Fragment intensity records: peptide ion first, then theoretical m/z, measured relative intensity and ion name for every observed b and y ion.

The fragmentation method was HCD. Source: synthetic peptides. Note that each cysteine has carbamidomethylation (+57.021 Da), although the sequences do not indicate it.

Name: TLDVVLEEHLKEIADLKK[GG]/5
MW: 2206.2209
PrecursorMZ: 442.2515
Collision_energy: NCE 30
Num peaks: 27
215.139 56 b(2)+
251.671 7 y(3)++
261.156 17 y(1)+
330.166 100 b(3)+
389.251 14 y(2)+
401.245 25 y(6)++
429.234 43 b(4)+
436.926 3 y(10)+++
479.940 4 y(11)+++
502.335 18 y(3)+
507.284 2 b(13)+++
522.954 12 y(12)+++
528.303 10 b(5)+
529.814 4 y(8)++
560.649 15 y(13)+++
586.356 3 y(9)++
593.672 5 y(14)+++
617.362 25 y(4)+
654.885 11 y(10)++
688.399 26 y(5)+
719.407 11 y(11)++
760.422 4 b(13)++
783.928 34 y(12)++
801.483 5 y(6)+
840.470 12 y(13)++
930.525 6 y(7)+
1058.620 5 y(8)+

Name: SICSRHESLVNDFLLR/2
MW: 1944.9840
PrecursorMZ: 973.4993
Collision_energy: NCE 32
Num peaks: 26
175.119 57 y(1)+
201.123 5 b(2)+
288.203 5 y(2)+
401.287 5 y(3)+
535.756 6 b(9)++
548.355 100 y(4)+
585.290 7 b(10)++
604.287 24 b(5)+
699.825 61 b(12)++
749.910 8 y(12)++
773.359 21 b(13)++
777.425 7 y(6)+
793.426 9 y(13)++
829.901 16 b(14)++
870.389 11 b(7)+
873.441 5 y(14)++
886.443 6 b(15)++
989.578 6 y(8)+
1070.505 8 b(9)+
1076.610 33 y(9)+
1169.573 10 b(10)+
1205.652 16 y(10)+
1342.711 41 y(11)+
1398.643 80 b(12)+
1658.796 10 b(14)+
1771.880 15 b(15)+

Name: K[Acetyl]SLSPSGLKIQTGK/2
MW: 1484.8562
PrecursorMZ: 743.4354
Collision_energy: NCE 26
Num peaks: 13
147.113 10 y(1)+
258.145 23 b(2)+
305.182 5 y(3)+
371.229 20 b(3)+
433.241 8 y(4)+
458.261 31 b(4)+
558.325 8 y(11)++
614.867 10 y(12)++
658.383 7 y(13)++
1028.610 100 y(10)+
1053.630 9 b(10)+
1115.642 45 y(11)+
1228.726 16 y(12)+

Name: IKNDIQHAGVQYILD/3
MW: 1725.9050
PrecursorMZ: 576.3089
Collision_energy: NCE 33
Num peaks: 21
134.045 16 y(1)+
242.186 9 b(2)+
247.129 56 y(2)+
356.229 2 b(3)+
460.751 2 b(8)++
471.256 5 b(4)+
489.262 8 b(9)++
538.796 23 b(10)++
584.340 3 b(5)+
602.825 100 b(11)++
628.835 2 y(11)++
684.357 61 b(12)++
712.399 2 b(6)+
740.899 7 b(13)++
807.425 1 y(7)+
849.458 4 b(7)+
920.495 3 b(8)+
977.516 1 b(9)+
1076.585 7 b(10)+
1204.643 6 b(11)+
1367.707 3 b(12)+

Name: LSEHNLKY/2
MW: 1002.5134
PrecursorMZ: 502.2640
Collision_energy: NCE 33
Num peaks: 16
182.081 58 y(1)+
201.123 18 b(2)+
310.176 27 y(2)+
337.685 13 y(5)++
402.206 6 y(6)++
411.727 12 b(7)++
423.260 5 y(3)+
445.722 30 y(7)++
467.225 13 b(4)+
537.303 15 y(4)+
581.268 100 b(5)+
674.362 29 y(5)+
694.352 42 b(6)+
803.405 15 y(6)+
822.447 6 b(7)+
890.437 38 y(7)+

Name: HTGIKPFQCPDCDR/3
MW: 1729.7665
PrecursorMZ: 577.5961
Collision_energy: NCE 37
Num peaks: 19
175.119 33 y(1)+
239.114 32 b(2)+
290.146 2 y(2)+
296.135 5 b(3)+
317.687 5 b(6)++
331.632 10 y(5)++
409.219 22 b(4)+
450.177 50 y(3)+
455.251 2 b(8)++
537.314 6 b(5)+
565.203 14 y(4)+
597.737 9 y(9)++
661.784 10 y(10)++
662.256 100 y(5)+
797.361 3 y(13)++
822.287 49 y(6)+
950.345 23 y(7)+
1097.414 11 y(8)+
1194.467 66 y(9)+

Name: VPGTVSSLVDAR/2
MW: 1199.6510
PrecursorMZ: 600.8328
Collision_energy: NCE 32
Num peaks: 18
175.119 5 y(1)+
197.128 10 b(2)+
246.156 73 y(2)+
254.150 3 b(3)+
355.198 17 b(4)+
361.183 7 y(3)+
454.266 4 b(5)+
460.251 8 y(4)+
551.299 100 y(11)++
573.336 10 y(5)+
660.367 25 y(6)+
741.414 1 b(8)+
747.400 83 y(7)+
846.468 37 y(8)+
947.516 20 y(9)+
955.509 5 b(10)+
1004.537 71 y(10)+
1101.590 16 y(11)+

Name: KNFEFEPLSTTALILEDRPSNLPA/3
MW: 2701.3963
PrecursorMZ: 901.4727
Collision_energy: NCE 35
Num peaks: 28
187.108 100 y(2)+
243.145 2 b(2)+
300.192 4 y(3)+
390.214 3 b(3)+
446.714 3 b(7)++
503.256 1 b(8)++
519.256 5 b(4)+
546.772 4 b(9)++
598.320 3 y(6)+
666.325 8 b(5)+
683.338 4 b(12)++
739.880 2 b(13)++
754.421 5 y(7)+
755.417 3 y(14)++
795.367 20 b(6)+
869.448 10 y(8)+
998.490 15 y(9)+
1005.504 7 b(8)+
1053.049 4 b(18)++
1092.536 3 b(9)+
1111.574 15 y(10)+
1193.584 3 b(10)+
1202.113 6 b(21)++
1224.658 7 y(11)+
1258.655 3 b(22)++
1337.742 2 y(12)+
1365.668 2 b(12)+
1478.753 2 b(13)+